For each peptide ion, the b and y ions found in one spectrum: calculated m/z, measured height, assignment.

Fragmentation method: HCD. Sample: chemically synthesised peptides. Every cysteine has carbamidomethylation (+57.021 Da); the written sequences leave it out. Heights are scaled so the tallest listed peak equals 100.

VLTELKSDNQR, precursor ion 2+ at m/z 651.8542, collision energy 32
175.119	10	y1
213.160	44	b2
303.178	2	y2
314.207	17	b3
374.191	10	y6^2+
417.220	34	y3
430.733	20	y7^2+
443.250	19	b4
495.254	9	y8^2+
532.247	16	y4
545.778	82	y9^2+
556.334	5	b5
602.320	33	y10^2+
619.279	100	y5
747.374	89	y6
771.461	2	b7
860.458	57	y7
886.488	4	b8
989.501	32	y8
1090.549	74	y9
1203.633	4	y10

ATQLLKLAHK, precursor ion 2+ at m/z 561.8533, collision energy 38
147.113	64	y1
173.092	37	b2
284.172	100	y2
301.151	62	b3
355.209	54	y3
414.235	41	b4
468.293	70	y4
475.811	9	y8^2+
526.335	16	y9^2+
527.319	14	b5
596.388	80	y5
709.472	97	y6
768.498	18	b7
822.556	93	y7
839.535	20	b8
950.615	19	y8
976.594	9	b9

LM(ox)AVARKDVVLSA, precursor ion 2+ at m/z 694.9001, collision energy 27
177.087	20	y2
261.127	36	b2
290.171	16	y3
332.164	20	b3
389.239	4	y4
431.232	12	b4
451.250	8	b8^2+
500.784	20	b9^2+
550.318	68	b10^2+
606.860	100	b11^2+
638.358	8	y12^2+
650.376	44	b12^2+
901.492	8	b8
958.568	8	y9
1000.561	12	b9
1099.629	24	b10
1128.674	12	y11
1212.713	4	b11

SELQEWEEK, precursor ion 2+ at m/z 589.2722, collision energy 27
147.113	8	y1
217.082	100	b2
276.155	12	y2
330.166	16	b3
405.198	13	y3
424.693	5	y6^2+
458.225	5	b4
481.235	32	y7^2+
587.267	6	b5
591.277	28	y4
720.320	59	y5
773.346	2	b6
848.378	62	y6
902.389	2	b7
961.463	90	y7
1090.505	2	y8

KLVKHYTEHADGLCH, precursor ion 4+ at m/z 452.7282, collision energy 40
156.077	100	y1
301.124	15	y5^2+
316.107	40	y2
341.255	4	b3
405.172	14	y7^2+
429.191	3	y3
447.188	6	y11^3+
469.350	1	b4
469.693	1	y8^2+
486.213	19	y4
489.886	2	y12^3+
500.285	2	b8^2+
520.217	6	y9^2+
568.814	2	b9^2+
601.240	18	y5
601.748	7	y10^2+
670.278	7	y11^2+
672.277	15	y6
734.325	1	y12^2+
809.336	5	y7
1039.426	5	y9
1202.490	3	y10

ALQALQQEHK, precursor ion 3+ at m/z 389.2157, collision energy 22
147.113	9	y1
185.128	37	b2
284.172	11	y2
313.187	13	b3
335.169	7	y5^2+
384.224	2	b4
391.711	13	y6^2+
413.214	4	y3
427.230	50	y7^2+
491.259	100	y8^2+
541.273	13	y4
547.801	26	y9^2+
669.331	15	y5
782.416	15	y6
853.453	9	y7

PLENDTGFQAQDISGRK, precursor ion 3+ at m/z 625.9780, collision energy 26
211.144	24	b2
280.679	5	y5^2+
340.187	10	b3
437.741	10	y8^2+
447.267	14	y4
560.352	10	y5
569.257	10	b5
603.815	10	y11^2+
654.339	19	y12^2+
675.378	24	y6
711.852	10	y13^2+
727.326	14	b7
768.874	29	y14^2+
803.437	19	y7
833.395	100	y15^2+
874.474	19	y8
889.937	43	y16^2+
1002.453	10	b9

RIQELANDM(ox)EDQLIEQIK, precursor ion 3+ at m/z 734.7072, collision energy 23
147.113	47	y1
260.197	26	y2
270.192	7	b2
320.692	4	b5^2+
356.211	5	b6^2+
372.237	2	y6^2+
388.255	28	y3
398.251	18	b3
413.233	2	b7^2+
436.266	3	y7^2+
470.746	21	b8^2+
493.779	5	y8^2+
517.298	100	y4
527.294	25	b4
544.264	17	b9^2+
558.301	4	y9^2+
608.785	14	b10^2+
630.382	92	y5
631.818	14	y10^2+
640.378	62	b5
666.298	19	b11^2+
689.332	10	y11^2+
711.415	66	b6
730.328	50	b12^2+
743.466	54	y6
746.353	14	y12^2+
781.872	6	y13^2+
786.870	80	b13^2+
825.458	35	b7
838.414	2	y14^2+
843.412	21	b14^2+
871.525	25	y7
902.935	2	y15^2+
907.933	10	b15^2+
940.485	29	b8
971.962	12	b16^2+
986.552	35	y8
1028.504	15	b17^2+
1087.520	10	b9
1115.594	24	y9
1216.563	6	b10
1262.630	3	y10
1331.590	6	b11
1377.657	2	y11
1459.648	4	b12
1491.700	2	y12
1572.732	3	b13

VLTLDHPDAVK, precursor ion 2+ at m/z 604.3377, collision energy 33
147.113	49	y1
213.160	70	b2
246.181	11	y2
314.207	29	b3
317.218	22	y3
333.682	7	y6^2+
391.196	9	y7^2+
432.245	8	y4
447.738	18	y8^2+
498.261	75	y9^2+
529.298	85	y5
542.318	3	b5
554.803	38	y10^2+
666.357	53	y6
679.377	9	b6
781.384	48	y7
891.457	8	b8
894.468	34	y8
962.494	17	b9
995.516	100	y9
1061.563	11	b10
1108.600	9	y10

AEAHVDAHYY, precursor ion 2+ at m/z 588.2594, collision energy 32
182.081	13	y1
201.087	47	b2
272.124	4	b3
345.145	57	y2
409.183	43	b4
416.191	83	b8^2+
452.701	38	y7^2+
482.203	19	y3
488.220	27	y8^2+
497.723	14	b9^2+
508.251	25	b5
552.741	5	y9^2+
553.241	19	y4
623.278	47	b6
668.267	19	y5
694.315	100	b7
767.336	27	y6
831.374	44	b8
904.395	14	y7
975.432	9	y8

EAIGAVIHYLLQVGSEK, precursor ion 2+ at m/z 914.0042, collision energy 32
147.113	31	y1
201.087	71	b2
276.155	21	y2
314.171	13	b3
363.187	29	y3
371.193	19	b4
396.224	7	b8^2+
420.209	100	y4
442.230	61	b5
477.756	1	b9^2+
519.277	63	y5
534.298	2	b10^2+
541.298	68	b6
587.317	38	y10^2+
590.840	3	b11^2+
643.859	14	y11^2+
647.336	38	y6
654.382	15	b7
654.869	4	b12^2+
693.393	11	y12^2+
728.912	12	y13^2+
757.422	35	y14^2+
760.420	43	y7
791.441	31	b8
813.964	28	y15^2+
849.483	9	y16^2+
873.504	44	y8
954.504	23	b9
1036.567	67	y9
1067.588	22	b10
1173.626	99	y10
1180.672	20	b11
1286.710	56	y11
1308.731	14	b12
1385.779	20	y12
1407.799	10	b13
1456.816	5	y13
1464.821	4	b14
1513.837	20	y14
1551.853	2	b15
1626.921	2	y15
1680.896	2	b16

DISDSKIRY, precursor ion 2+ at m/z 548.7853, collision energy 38
182.081	3	y1
229.118	32	b2
290.184	3	y4^2+
316.150	4	b3
333.700	28	y5^2+
338.182	17	y2
391.214	10	y6^2+
431.177	1	b4
434.730	37	y7^2+
451.266	29	y3
458.248	2	b8^2+
491.272	5	y8^2+
579.361	13	y4
666.393	61	y5
781.420	25	y6
868.452	100	y7

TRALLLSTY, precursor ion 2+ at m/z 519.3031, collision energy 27
182.081	65	y1
258.156	2	b2
278.184	2	b5^2+
283.129	47	y2
334.726	4	b6^2+
370.161	9	y3
378.242	3	b7^2+
442.277	10	b4
483.245	2	y4
555.361	43	b5
596.329	1	y5
668.445	100	b6
755.477	65	b7
856.525	56	b8